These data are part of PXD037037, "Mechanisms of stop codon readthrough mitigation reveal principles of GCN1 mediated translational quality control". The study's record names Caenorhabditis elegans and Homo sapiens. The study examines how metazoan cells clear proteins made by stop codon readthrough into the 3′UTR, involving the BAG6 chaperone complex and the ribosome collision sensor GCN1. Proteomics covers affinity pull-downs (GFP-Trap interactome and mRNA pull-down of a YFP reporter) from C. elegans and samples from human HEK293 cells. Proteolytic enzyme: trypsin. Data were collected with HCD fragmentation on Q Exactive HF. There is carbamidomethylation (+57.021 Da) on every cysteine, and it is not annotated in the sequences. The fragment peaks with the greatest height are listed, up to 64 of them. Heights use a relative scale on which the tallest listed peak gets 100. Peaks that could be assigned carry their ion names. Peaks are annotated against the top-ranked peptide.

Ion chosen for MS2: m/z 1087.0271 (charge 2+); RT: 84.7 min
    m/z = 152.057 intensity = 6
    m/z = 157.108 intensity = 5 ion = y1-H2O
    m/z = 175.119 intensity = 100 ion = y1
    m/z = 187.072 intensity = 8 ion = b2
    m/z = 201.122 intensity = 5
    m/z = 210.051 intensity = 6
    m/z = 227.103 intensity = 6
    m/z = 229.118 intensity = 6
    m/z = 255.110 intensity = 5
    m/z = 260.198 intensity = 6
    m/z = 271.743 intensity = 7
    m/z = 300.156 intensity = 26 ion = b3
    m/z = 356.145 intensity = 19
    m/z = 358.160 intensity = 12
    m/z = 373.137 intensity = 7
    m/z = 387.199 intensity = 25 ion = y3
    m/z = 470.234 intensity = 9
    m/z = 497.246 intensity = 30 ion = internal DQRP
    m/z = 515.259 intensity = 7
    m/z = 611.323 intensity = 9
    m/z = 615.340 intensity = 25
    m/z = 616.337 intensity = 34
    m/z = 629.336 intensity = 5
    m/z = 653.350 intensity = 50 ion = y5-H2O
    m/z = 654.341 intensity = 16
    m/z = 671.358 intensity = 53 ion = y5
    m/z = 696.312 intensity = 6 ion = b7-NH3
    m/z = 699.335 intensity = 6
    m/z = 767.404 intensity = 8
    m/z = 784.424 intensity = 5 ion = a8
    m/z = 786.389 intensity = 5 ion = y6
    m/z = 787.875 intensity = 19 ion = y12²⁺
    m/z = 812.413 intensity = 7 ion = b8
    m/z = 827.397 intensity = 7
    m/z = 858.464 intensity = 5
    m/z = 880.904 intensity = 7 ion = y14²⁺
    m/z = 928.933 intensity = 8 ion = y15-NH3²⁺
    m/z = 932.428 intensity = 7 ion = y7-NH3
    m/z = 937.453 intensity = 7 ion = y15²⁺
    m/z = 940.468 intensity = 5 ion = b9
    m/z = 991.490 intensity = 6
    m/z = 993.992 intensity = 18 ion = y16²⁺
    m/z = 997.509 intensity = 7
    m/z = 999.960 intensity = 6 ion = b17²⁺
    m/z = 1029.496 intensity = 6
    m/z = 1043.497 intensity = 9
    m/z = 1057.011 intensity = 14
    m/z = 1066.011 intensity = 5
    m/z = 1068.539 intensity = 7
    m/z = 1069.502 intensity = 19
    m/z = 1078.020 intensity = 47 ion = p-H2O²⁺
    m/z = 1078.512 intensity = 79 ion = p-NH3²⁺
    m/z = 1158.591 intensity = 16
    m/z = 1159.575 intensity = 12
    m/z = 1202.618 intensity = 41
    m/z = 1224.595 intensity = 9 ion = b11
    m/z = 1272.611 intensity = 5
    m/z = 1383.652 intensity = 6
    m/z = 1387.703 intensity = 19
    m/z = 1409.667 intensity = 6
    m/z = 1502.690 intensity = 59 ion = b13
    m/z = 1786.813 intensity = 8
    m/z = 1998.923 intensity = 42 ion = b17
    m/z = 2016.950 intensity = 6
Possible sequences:
1. GEIIGENVQFHYDQRPDR, probability 99%
Modified residues: none; Chemical formula: C94H141N29O31; Calculated monoisotopic mass: 2172.0348 Da; Intensity explained: 61%; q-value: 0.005; Order not shown by the fragments: G1-E2, G5-E6, N7-V8, F10-H11, Q14-R15, P16-D17